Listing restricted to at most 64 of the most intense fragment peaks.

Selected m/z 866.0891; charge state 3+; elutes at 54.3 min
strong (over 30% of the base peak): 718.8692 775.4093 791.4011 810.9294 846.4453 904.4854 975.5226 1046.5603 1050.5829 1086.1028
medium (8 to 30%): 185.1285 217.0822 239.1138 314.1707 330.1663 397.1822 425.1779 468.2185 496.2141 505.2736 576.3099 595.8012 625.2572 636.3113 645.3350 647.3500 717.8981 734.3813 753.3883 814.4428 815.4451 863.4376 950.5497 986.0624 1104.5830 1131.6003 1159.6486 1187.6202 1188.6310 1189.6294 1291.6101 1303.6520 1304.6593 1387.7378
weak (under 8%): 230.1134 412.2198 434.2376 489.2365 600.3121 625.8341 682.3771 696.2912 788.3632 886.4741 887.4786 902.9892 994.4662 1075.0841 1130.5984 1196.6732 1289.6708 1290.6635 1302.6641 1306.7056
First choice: SEIFTTAEDSQPSVQIQVFQGER (prob. 0.90)
Modifications: none | Elemental formula: C112H174N30O41 | Calculated mass: 2595.2453 Da | Bonds covered: 6 of 22 | Taxon: Frankia alni
Fragment assignments: 217.0822 (b2); 330.1663 (b3); 636.3113 (y5); 863.4376 (y7); 1104.5830 (y9); 1387.7378 (y12)

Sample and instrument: Taxon: Frankia alni ACN14a. The sample: strain: ACN14a. Proteins were proteolysed with trypsin. The spectra were recorded on Q Exactive.